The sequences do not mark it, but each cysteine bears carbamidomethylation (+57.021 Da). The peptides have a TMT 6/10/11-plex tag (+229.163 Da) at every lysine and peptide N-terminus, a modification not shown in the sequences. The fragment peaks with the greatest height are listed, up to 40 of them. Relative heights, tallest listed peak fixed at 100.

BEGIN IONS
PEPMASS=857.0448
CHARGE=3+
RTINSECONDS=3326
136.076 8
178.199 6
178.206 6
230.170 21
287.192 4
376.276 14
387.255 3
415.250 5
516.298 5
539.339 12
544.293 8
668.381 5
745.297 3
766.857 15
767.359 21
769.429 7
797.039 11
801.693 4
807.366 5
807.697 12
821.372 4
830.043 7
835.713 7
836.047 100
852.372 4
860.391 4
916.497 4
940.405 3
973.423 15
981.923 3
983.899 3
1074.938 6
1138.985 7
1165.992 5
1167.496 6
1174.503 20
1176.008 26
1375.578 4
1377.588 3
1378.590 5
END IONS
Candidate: GQEM[Oxidation]CADYSENTFTEYK plus a sodium ion in place of a proton (+21.982 Da), site not determined
Conf.: strong, 90%
From protein: Vitamin D-binding protein (Gc, P21614); Residues: 403-419; Measured neutral mass: 2568.113 Da
Peak assignments: 376.276 = y1, 539.339 = y2, 668.381 = y3, 769.429 = y4, 916.497 = y5, 766.857 = y10²⁺, 287.192 = b1, 415.250 = b2, 544.293 = b3, 973.423 = b7-CH4SO, 387.255 = a2, 516.298 = a3, 835.713 = parent-CH4SO³⁺, 136.076 = Y immonium, 230.170 = intact tag, 767.359 = y10²⁺ 13C

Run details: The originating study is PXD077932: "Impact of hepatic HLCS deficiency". Species of origin: Mus musculus. Sample details: run type: fraction series; material: liver; genotype: Hlcs floxed; time: 24 h fasted; tmt mix: eGFP-injected control and iCre-injected Hlcs liver knockout; fraction: 21. The digesting enzyme was trypsin. Instrument = Orbitrap Fusion Lumos; fragmentation = HCD.